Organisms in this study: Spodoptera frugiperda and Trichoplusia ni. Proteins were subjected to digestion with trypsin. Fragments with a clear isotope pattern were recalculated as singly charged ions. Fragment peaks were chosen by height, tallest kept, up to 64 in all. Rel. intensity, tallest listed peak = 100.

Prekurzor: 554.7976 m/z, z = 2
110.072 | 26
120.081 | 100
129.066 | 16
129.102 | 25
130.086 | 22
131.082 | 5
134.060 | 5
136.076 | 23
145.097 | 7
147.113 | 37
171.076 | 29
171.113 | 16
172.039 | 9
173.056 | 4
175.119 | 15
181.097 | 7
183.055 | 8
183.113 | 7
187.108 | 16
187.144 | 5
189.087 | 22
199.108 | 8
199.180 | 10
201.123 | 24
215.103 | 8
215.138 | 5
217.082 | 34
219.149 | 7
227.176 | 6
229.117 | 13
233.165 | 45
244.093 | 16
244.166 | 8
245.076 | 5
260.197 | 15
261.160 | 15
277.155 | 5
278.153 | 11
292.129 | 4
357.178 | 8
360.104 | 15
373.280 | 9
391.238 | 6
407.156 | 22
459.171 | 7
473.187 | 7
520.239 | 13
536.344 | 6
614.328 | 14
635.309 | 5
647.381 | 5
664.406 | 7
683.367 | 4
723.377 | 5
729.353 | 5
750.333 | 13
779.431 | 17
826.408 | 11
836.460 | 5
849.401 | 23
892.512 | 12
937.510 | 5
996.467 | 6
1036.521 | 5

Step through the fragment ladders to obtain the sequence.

Precursor at m/z 554.7976 and 2+, hence neutral mass 1107.581 Da.

The y ions, taken from the C-terminus, build up from water plus a proton (19.018):
y1 147.113: +128.095 = K
y2 260.197: +113.084 = L/I
y3 373.280: +113.083 = L/I
y4 536.344: +163.064 = Y
y5 664.406: +128.062 = Q
y6 779.431: +115.025 = D
y7 892.512: +113.081 = L/I
End of the y ladder to MH+: 216.08 = tentatively D + T, or E + S, order unknown

The b ladder begins at 1.007 (a proton) and is read from the N-terminus:
b2 217.082: +216.075 = tentatively D + T, or E + S, order unknown
b(n) 849.401: +632.319 = a gap, left open
Beyond the last b ion, up to the whole peptide (MH+, less water): 241.18 = tentatively K + L/I, order unknown

Result: (216.075 Da)LDQYLLK, incomplete where a mass is shown. Mass does not tell L from I, so L stands for either.

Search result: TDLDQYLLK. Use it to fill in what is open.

216.075 = TD (calculated 216.075)
The whole peptide comes to 1107.581 Da, against 1107.581 measured.

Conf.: 0.99
What each peak is: y1-H2O (129.102) | y1-NH3 (130.086) | imm(Y) (136.076) | y1 (147.113) | a2 (189.087) | b2 (217.082) | y2 (260.197) | int. LDQ (357.178) | y3 (373.280) | int. DQY (407.156) | int. LDQY (520.239) | y4 (536.344) | y5-NH3 (647.381) | y5 (664.406) | y6 (779.431) | b7 (849.401) | y7 (892.512)